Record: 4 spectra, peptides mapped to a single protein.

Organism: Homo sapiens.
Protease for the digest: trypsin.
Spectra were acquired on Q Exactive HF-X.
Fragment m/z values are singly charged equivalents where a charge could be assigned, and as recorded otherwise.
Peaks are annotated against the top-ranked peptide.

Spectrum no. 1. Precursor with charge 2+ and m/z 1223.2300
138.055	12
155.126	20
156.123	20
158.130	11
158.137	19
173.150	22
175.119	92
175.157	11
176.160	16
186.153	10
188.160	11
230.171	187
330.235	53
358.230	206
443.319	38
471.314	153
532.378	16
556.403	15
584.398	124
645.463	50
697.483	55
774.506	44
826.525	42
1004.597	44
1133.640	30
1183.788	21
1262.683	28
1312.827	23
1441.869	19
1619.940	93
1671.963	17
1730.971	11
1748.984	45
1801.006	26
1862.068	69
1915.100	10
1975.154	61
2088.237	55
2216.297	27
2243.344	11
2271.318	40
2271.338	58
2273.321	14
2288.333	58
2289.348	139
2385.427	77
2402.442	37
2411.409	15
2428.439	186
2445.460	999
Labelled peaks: 175.119 -> y1+ +R, 532.378 -> y2+ +K[TMT6plex], 645.463 -> y3+ +L, 774.506 -> y4+ +E, 1004.597 -> y6+ +TE, 1133.640 -> y7+ +E, 1262.683 -> y8+ +E, 1619.940 -> y9+ +K[TMT6plex], 1748.984 -> y10+ +E, 1862.068 -> y11+ +L, 1975.154 -> y12+ +I, 2088.237 -> y13+ +I, 358.230 -> b1+ +[TMT6plex]-Q, 471.314 -> b2+ +I, 584.398 -> b3+ +I, 697.483 -> b4+ +L, 826.525 -> b5+ +E, 1183.788 -> b6+ +K[TMT6plex], 1312.827 -> b7+ +E, 1441.869 -> b8+ +E, 1671.963 -> b10+ +TE, 1801.006 -> b11+ +E, 2271.338 -> b13+ +LK[TMT6plex], 1730.971 -> y10-H2O+, 330.235 -> a1+, 443.319 -> a2+, 556.403 -> a3+, 2243.344 -> a13+, 2445.460 -> precursor+, 230.171 -> cleaved tag
Top candidate: [TMT6plex]-QIILEK[TMT6plex]EETEELK[TMT6plex]R
Confidence in the match: secure

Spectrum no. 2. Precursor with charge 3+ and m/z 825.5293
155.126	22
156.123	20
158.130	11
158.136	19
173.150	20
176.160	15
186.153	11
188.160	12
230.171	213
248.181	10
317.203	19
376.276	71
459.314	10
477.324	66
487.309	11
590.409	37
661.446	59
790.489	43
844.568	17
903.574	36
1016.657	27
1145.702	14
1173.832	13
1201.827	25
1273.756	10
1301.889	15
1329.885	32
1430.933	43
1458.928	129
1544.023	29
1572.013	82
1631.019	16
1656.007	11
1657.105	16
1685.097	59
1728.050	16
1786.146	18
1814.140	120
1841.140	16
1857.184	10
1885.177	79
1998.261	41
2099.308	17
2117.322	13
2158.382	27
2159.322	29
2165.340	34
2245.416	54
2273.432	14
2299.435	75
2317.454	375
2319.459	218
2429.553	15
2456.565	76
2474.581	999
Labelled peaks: 376.276 -> y1+ +K[TMT6plex], 477.324 -> y2+ +T, 590.409 -> y3+ +L, 661.446 -> y4+ +A, 790.489 -> y5+ +E, 903.574 -> y6+ +L, 1016.657 -> y7+ +L, 1145.702 -> y8+ +E, 1273.756 -> y9+ +Q, 1631.019 -> y10+ +K[TMT6plex], 2158.382 -> y13+ +GLK[TMT6plex], 317.203 -> b1+ +[TMT6plex]-S, 487.309 -> b3+ +GL, 844.568 -> b4+ +K[TMT6plex], 1201.827 -> b5+ +K[TMT6plex], 1329.885 -> b6+ +Q, 1458.928 -> b7+ +E, 1572.013 -> b8+ +L, 1685.097 -> b9+ +L, 1814.140 -> b10+ +E, 1885.177 -> b11+ +A, 1998.261 -> b12+ +L, 2099.308 -> b13+ +T, 459.314 -> a3+, 1173.832 -> a5+, 1301.889 -> a6+, 1430.933 -> a7+, 1544.023 -> a8+, 1657.105 -> a9+, 1786.146 -> a10+, 1857.184 -> a11+, 2474.581 -> precursor+, 230.171 -> cleaved tag
Top candidate: [TMT6plex]-SGLK[TMT6plex]K[TMT6plex]QELLEALTK[TMT6plex]
Confidence in the match: secure

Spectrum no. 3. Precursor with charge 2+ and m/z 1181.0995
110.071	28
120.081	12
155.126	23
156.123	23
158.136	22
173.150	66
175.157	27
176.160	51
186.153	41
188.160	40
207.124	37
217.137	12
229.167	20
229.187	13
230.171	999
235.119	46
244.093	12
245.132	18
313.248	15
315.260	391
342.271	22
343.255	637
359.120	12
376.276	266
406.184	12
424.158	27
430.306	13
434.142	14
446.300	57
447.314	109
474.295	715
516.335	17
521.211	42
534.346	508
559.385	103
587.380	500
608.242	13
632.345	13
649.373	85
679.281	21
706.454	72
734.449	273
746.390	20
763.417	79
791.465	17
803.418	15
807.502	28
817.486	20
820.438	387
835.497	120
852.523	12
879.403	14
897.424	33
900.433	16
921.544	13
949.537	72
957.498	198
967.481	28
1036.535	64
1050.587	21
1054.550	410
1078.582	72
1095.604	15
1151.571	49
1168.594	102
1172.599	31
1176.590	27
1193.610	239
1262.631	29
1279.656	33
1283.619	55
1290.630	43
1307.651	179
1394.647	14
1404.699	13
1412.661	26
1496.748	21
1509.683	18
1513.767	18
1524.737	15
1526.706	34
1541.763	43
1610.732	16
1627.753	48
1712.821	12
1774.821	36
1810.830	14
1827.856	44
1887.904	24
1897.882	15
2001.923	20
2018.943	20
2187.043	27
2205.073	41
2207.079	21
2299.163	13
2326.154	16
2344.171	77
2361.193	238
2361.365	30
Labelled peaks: 376.276 -> y1+ +K[TMT6plex], 447.314 -> y2+ +A, 534.346 -> y3+ +S, 649.373 -> y4+ +D, 763.417 -> y5+ +N, 820.438 -> y6+ +G, 957.498 -> y7+ +H, 1054.550 -> y8+ +P, 1168.594 -> y9+ +N, 1283.619 -> y10+ +D, 1412.661 -> y11+ +E, 1526.706 -> y12+ +N, 1627.753 -> y13+ +T, 1774.821 -> y14+ +F, 1887.904 -> y15+ +L, 2018.943 -> y16+ +M, 343.255 -> b1+ +[TMT6plex]-I, 474.295 -> b2+ +M, 587.380 -> b3+ +L, 734.449 -> b4+ +F, 835.497 -> b5+ +T, 949.537 -> b6+ +N, 1078.582 -> b7+ +E, 1193.610 -> b8+ +D, 1307.651 -> b9+ +N, 1404.699 -> b10+ +P, 1541.763 -> b11+ +H, 1712.821 -> b13+ +GN, 1827.856 -> b14+ +D, 516.335 -> y3-H2O+, 632.345 -> y4-NH3+, 746.390 -> y5-NH3+, 803.418 -> y6-NH3+, 1036.535 -> y8-H2O+, 1151.571 -> y9-NH3+, 1394.647 -> y11-H2O+, 1509.683 -> y12-NH3+, 1610.732 -> y13-NH3+, 879.403 -> y14-NH3++, 2001.923 -> y16-NH3+, 817.486 -> b5-H2O+, 1176.590 -> b8-NH3+, 1290.630 -> b9-NH3+, 1524.737 -> b11-NH3+, 1810.830 -> b14-NH3+, 315.260 -> a1+, 446.300 -> a2+, 559.385 -> a3+, 706.454 -> a4+, 807.502 -> a5+, 921.544 -> a6+, 1050.587 -> a7+, 1279.656 -> a9+, 1513.767 -> a11+, 2361.193 -> precursor+, 207.124 -> int. PH-CO, 217.137 -> int. ML-CO, 235.119 -> int. PH, 244.093 -> int. NE, 245.132 -> int. ML, 359.120 -> int. NED, 406.184 -> int. NPHG, 424.158 -> int. HGND, 521.211 -> int. PHGND, 608.242 -> int. PHGNDS, 110.071 -> Imm-H, 120.081 -> Imm-F, 230.171 -> cleaved tag
Top candidate: [TMT6plex]-IMLFTNEDNPHGNDSAK[TMT6plex]
Confidence in the match: secure

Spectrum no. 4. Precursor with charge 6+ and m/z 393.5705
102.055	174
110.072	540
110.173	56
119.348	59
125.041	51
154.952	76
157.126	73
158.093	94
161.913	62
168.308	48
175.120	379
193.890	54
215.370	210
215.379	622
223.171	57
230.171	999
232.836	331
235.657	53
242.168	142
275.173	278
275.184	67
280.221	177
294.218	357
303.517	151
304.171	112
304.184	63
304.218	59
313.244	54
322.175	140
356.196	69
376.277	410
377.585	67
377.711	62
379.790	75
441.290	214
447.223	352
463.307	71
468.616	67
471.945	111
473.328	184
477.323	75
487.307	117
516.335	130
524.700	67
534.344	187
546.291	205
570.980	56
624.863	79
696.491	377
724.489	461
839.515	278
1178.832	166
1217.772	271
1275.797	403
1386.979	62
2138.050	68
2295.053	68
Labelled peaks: 376.277 -> y1+ +K[TMT6plex], 473.328 -> y2+ +P, 377.585 -> y6+++, 1217.772 -> y7+ +S, 468.616 -> y9+++ +EG, 294.218 -> b1++ +[TMT6plex]-K[TMT6plex], 724.489 -> b2+ +H, 242.168 -> b2+++, 839.515 -> b3+ +D, 696.491 -> a2+, 102.055 -> Imm-E, 110.072 -> Imm-H, 230.171 -> cleaved tag
Top candidate: [TMT6plex]-K[TMT6plex]HDNEGSGSK[TMT6plex]RPK[TMT6plex]
Confidence in the match: secure

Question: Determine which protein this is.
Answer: X-ray repair cross-complementing protein 6 (XRCC6, P12956).

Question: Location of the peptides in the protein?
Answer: IMLFTNEDNPHGNDSAK (166-182), QIILEKEETEELKR (326-339), KHDNEGSGSKRPK (544-556), SGLKKQELLEALTK (592-605).

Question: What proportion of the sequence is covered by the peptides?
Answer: 58/609 residues (10%).